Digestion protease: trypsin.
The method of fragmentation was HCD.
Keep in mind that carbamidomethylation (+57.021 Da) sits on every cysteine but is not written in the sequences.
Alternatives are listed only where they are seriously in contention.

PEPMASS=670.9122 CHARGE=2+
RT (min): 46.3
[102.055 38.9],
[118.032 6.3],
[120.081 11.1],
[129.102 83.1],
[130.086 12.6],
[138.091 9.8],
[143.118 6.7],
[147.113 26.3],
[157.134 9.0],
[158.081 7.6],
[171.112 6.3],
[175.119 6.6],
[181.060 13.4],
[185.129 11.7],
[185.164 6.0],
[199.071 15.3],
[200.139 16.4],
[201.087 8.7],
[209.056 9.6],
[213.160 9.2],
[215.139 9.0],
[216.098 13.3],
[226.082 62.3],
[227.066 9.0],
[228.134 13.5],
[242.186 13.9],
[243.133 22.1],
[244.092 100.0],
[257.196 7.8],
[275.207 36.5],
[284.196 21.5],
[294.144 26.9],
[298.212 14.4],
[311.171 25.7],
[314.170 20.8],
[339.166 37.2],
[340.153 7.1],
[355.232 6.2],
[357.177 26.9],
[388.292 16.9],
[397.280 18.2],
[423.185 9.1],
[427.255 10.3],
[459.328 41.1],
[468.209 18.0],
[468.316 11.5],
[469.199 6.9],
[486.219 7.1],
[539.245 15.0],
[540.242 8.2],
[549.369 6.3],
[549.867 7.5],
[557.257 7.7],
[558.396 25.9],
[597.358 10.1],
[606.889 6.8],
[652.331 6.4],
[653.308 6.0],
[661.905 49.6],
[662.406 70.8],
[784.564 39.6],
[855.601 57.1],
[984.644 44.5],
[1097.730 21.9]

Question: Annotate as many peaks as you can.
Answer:
y1 147.11
y2 275.21
y3 388.29
y4 459.33
y5 558.40
y7 784.56
y8 855.60
y9 984.64
y10 1097.73
y10²⁺ 549.37
b2 244.09
b3 357.18
b4 486.22
b5 557.26
y1-H2O 129.10
y1-NH3 130.09
y2-H2O 257.20
b2-H2O 226.08
b2-NH3 227.07
b3-H2O 339.17
b3-NH3 340.15
b4-H2O 468.21
b5-H2O 539.25
b6-H2O 652.33
b6-NH3 653.31
a1 102.06
a2 216.10
parent-H2O²⁺ 661.91
int VA-CO 143.12
int AL-CO 157.13
int VA 171.11
int AL 185.13
int LV-CO 185.16
int NL-CO 200.14
int EA 201.09
int LV 213.16
int LE-CO 215.14
int NL 228.13
int LK 242.19
int LE 243.13
int LVA 284.20
int ALL 298.21
int LEA 314.17
int ALLV 397.28
int LEAL 427.26
y10²⁺ iso1 549.87
parent-H2O²⁺ iso1 662.41

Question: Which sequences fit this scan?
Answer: ENLEALLVALKK
Estimated confidence: 99%
Could also be: nothing close

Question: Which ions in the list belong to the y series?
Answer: y1, y2, y3, y4, y5, y7, y8, y9 and y10.

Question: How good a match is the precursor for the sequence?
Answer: Against the calculated m/z of 670.9110, the error is +1.7 ppm.